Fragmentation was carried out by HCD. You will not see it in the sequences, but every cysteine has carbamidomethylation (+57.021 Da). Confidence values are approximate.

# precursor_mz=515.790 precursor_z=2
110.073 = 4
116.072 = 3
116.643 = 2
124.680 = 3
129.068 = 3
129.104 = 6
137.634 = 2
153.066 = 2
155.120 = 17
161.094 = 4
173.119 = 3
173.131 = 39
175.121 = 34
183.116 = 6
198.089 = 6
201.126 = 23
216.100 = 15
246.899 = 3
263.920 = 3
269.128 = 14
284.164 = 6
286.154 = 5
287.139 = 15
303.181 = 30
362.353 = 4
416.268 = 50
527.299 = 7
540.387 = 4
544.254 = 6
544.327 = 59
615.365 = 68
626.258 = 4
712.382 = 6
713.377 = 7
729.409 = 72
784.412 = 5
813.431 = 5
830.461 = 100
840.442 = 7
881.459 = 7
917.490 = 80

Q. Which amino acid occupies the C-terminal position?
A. Arginine, symbol R.

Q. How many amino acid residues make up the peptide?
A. Residues: 9.

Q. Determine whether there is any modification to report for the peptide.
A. None.

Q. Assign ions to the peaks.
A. 173.131 = a2; 175.121 = y1; 183.116 = b2-H2O; 198.089 = internal TN-H2O; 201.126 = b2; 216.100 = internal TN; 269.128 = internal TNA-H2O; 284.164 = b3-H2O; 286.154 = y2-NH3; 287.139 = internal TNA; 303.181 = y2; 416.268 = y3; 527.299 = y4-NH3; 544.327 = y4; 615.365 = y5; 712.382 = y6-NH3; 729.409 = y6; 813.431 = y7-NH3; 830.461 = y7; 917.490 = y8

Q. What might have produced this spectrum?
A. LSTNAQLQR
Assignment confidence: 99%